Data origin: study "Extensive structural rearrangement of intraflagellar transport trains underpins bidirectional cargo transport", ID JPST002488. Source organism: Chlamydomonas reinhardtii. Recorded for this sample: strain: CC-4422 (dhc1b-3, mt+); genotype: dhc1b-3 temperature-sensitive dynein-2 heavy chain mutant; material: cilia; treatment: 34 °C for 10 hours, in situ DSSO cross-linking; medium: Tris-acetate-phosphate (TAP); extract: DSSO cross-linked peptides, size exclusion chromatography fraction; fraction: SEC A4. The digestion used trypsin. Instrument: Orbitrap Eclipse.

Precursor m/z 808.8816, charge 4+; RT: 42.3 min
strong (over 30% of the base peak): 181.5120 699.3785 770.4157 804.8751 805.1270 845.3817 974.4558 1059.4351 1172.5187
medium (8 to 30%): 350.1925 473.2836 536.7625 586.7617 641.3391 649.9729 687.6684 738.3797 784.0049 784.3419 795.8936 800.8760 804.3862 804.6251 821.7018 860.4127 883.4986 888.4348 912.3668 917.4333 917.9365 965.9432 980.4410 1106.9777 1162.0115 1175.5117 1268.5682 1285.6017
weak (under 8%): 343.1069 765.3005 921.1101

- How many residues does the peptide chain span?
  It contains 29 residues.

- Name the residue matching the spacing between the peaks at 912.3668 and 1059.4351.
  The peaks are 147.0683 apart, matching phenylalanine (F) with residue mass 147.0684.

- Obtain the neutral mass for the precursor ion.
  Neutral mass: 3231.497 Da; formula: (m/z − 1.00728) × 4.

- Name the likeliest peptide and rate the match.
  [-17.0265]-QAC[+57.0215]LDHGFFLLNNEDGHGGFHIAPEQIGR, 0.99

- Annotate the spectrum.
  343.1069 b3, 350.1925 y6 2+, 473.2836 y4, 586.7617 b10 2+, 641.3391 y12 2+, 649.9729 y18 3+, 687.6684 y19 3+, 699.3785 y6, 738.3797 y14 2+, 765.3005 b7, 770.4157 y7, 784.0049 b21 3+, 784.3419 b21 3+ 13C, 795.8936 y15 2+, 804.6251 precursor-NH3 4+, 804.8751 precursor-NH3 4+ 13C, 805.1270 precursor-NH3 4+ 13C2, 821.7018 b22 3+, 845.3817 b23 3+, 860.4127 y16 2+, 883.4986 y8, 912.3668 b8, 917.4333 y17 2+, 917.9365 y17 2+ 13C, 965.9432 y18-NH3 2+, 974.4558 y18 2+, 1059.4351 b9, 1106.9777 b20 2+, 1172.5187 b10, 1175.5117 b21 2+, 1268.5682 b11-NH3, 1285.6017 b11